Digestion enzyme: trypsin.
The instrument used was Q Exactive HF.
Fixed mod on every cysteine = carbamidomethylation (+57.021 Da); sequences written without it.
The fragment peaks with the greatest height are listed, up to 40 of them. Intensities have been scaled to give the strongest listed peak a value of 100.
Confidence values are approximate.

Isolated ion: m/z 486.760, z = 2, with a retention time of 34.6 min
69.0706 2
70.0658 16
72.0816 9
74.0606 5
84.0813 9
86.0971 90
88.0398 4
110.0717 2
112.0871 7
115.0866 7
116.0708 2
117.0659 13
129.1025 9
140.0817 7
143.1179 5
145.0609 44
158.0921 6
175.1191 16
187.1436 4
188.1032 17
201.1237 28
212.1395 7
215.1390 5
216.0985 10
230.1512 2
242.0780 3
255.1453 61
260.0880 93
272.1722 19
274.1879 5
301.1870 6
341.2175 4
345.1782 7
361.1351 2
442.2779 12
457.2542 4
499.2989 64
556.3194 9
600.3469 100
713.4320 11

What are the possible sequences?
{"SGDITGGLPR": "99%"}

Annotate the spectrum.
| m/z | ion |
|---|---|
| 175.1191 | y(1) |
| 272.1722 | y(2) |
| 442.2779 | y(4) |
| 499.2989 | y(5) |
| 600.3469 | y(6) |
| 713.4320 | y(7) |
| 145.0609 | b(2) |
| 260.0880 | b(3) |
| 158.0921 | y(1)-NH3 |
| 255.1453 | y(2)-NH3 |
| 242.0780 | b(3)-H2O |
| 117.0659 | a(2) |
| 187.1436 | internal IT-CO |
| 215.1390 | internal IT |
| 216.0985 | internal TGG |
| 70.0658 | imm(P) |
| 74.0606 | imm(T) |
| 86.0971 | imm(L/I) |
| 88.0398 | imm(D) |
| 112.0871 | imm(R-NH3) |